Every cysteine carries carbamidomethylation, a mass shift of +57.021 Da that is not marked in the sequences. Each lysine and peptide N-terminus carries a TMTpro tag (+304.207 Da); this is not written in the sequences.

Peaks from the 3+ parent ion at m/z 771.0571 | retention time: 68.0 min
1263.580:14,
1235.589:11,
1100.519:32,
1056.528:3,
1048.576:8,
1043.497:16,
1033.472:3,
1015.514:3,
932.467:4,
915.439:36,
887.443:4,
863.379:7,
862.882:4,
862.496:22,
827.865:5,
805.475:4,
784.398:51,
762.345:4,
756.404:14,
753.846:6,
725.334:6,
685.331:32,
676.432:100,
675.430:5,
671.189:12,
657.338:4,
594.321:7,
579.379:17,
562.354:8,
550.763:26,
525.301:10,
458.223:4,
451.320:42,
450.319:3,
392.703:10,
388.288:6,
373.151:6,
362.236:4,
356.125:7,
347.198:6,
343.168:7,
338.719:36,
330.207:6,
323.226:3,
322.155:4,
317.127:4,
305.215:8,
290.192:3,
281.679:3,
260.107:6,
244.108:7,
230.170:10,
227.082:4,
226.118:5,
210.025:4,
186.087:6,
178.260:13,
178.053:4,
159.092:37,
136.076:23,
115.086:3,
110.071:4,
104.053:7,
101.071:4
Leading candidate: GYCVMQGYWGEPQK (high, 99%)
Formula: C92[13C]14H157N21[15N]4O28S2
Calculated mass: 2310.1422 Da
Mass error: +3.1 ppm
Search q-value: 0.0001
Protein: Medium-chain acyl-CoA ligase ACSF2, mitochondrial (Acsf2, Q8VCW8)
Protein positions: 465-478
Organism: Mus musculus
Identified fragments:
- y3, 676.43
- b4, 784.40
- y1, 451.32
- immonium W, 159.09
- b5, 915.44
- y3(2+), 338.72
- b7, 1100.52
- b3, 685.33
- immonium Y, 136.08
- y5, 862.50
- y2, 579.38
- b6, 1043.50
- b8, 1263.58
- a4, 756.40
- a8, 1235.59
- b2, 525.30
- intact tag, 305.22
- y6, 1048.58
- y2-17, 562.35
- immonium M, 104.05
- WG internal, 244.11
- y3-17(2+), 330.21
- CV internal, 260.11
- WGE internal, 373.15
- QG internal, 186.09
- PQ internal, 226.12
- a3, 657.34
- b1, 362.24
- immonium Q, 101.07
- y4, 805.48
- a5, 887.44
- MQG internal, 317.13
- y2-17(2+), 281.68
- y2(2+), 290.19

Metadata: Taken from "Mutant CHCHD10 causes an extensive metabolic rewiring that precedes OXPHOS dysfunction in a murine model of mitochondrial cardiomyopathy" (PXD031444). The sample was prepared from Mus musculus. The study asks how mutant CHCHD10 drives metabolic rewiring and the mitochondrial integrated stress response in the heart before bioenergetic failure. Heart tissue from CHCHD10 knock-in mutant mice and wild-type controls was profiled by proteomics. The sample: material: heart. Protein cleavage by trypsin. Acquisition details: instrument Orbitrap Fusion Lumos, fragmentation HCD.